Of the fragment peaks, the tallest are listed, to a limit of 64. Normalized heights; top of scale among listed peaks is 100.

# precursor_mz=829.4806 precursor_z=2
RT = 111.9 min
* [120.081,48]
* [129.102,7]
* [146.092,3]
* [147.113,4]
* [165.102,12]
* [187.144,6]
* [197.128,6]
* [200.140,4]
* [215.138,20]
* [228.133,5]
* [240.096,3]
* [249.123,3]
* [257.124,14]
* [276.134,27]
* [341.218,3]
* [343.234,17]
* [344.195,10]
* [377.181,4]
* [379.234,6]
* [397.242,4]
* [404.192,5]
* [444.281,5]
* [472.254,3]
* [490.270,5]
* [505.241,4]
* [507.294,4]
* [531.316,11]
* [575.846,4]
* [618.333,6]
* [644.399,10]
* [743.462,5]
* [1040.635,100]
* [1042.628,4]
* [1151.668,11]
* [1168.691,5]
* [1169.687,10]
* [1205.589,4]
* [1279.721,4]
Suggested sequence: LTFQQPSLVISTPVK [0.99]
Mods: none; Chemical formula: C77H128N18O22; Calculated monoisotopic mass: 1656.9451 Da; Mass error: +1.0 ppm; Share of listed intensity explained: 86%; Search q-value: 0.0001; Source protein: Kinesin-like protein unc-104 (unc-104, P23678); Position in protein: 1020-1034; Protein's organism: Caenorhabditis elegans
Annotated peaks: 147.113 = y1; 343.234 = y3; 444.281 = y4; 531.316 = y5; 644.399 = y6; 743.462 = y7; 1040.635 = y10; 1168.691 = y11; 215.138 = b2; 490.270 = b4; 618.333 = b5; 129.102 = y1-H2O; 1151.668 = y11-NH3; 575.846 = y11-H2O^2; 1279.721 = y12-NH3; 197.128 = b2-H2O; 344.195 = b3-H2O; 472.254 = b4-H2O; 187.144 = a2; 249.123 = int. TF; 257.124 = int. QQ; 276.134 = int. FQ; 377.181 = int. TFQ; 397.242 = int. PSLV; 404.192 = int. FQQ; 505.241 = int. TFQQ; 120.081 = Imm-F

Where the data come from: Sample from Caenorhabditis elegans. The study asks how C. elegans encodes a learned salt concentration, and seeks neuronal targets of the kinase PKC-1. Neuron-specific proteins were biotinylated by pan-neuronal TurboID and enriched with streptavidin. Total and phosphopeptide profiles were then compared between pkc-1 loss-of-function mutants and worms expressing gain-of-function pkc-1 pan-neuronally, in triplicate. Sample details: material: whole animals, neuronal proteins labelled by TurboID; genotype: pkc-1(nj3) loss of function; pan-neuronal TurboID; time: young adult; extract: streptavidin-enriched proteins, total peptides. Protein cleavage by trypsin. Instrument and fragmentation method: Q Exactive HF, HCD.